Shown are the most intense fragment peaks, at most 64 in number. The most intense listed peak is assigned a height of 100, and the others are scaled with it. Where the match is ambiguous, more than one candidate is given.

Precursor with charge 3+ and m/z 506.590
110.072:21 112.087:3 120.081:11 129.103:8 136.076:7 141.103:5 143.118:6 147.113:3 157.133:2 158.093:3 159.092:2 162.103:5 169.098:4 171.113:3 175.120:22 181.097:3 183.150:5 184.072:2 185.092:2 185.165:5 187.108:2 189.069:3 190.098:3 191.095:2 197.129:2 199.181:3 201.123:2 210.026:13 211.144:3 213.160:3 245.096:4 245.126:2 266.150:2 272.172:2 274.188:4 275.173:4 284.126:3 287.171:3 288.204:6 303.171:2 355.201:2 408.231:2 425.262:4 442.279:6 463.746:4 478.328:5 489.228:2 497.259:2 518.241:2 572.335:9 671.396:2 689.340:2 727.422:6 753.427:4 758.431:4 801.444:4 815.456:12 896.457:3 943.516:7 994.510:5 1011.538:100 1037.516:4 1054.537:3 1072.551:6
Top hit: MGSGLEQGSVFHLR, 0.99
Chemical formula: C65H104N20O20S; Monoisotopic mass: 1516.7456 Da; From protein: Arginine decarboxylase (speA, A0ABY3ZH06); Taxon: Streptomyces rimosus; Measured neutral mass: 1516.748 Da
Peaks accounted for: y1 (175.12) | y2 (288.20) | y3 (425.26) | y4 (572.34) | y5 (671.40) | y6 (758.43) | y7 (815.46) | y7(2+) (408.23) | y8 (943.52) | y9 (1072.55) | b2 (189.07) | y1-NH3 (158.09) | y8-NH3(2+) (463.75) | y9-H2O (1054.54) | immonium H (110.07) | immonium R-NH3 (112.09) | immonium F (120.08)

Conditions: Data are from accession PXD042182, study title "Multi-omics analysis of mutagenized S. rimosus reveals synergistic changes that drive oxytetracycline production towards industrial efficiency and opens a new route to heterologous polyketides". Material from Streptomyces rimosus subsp. rimosus was analysed. Experimental condition: material: cells. Protein cleavage by trypsin. MS instrument: Q Exactive HF. Peaks come from MaxQuant's processed lists, in which most multiply charged fragments are given as 1+.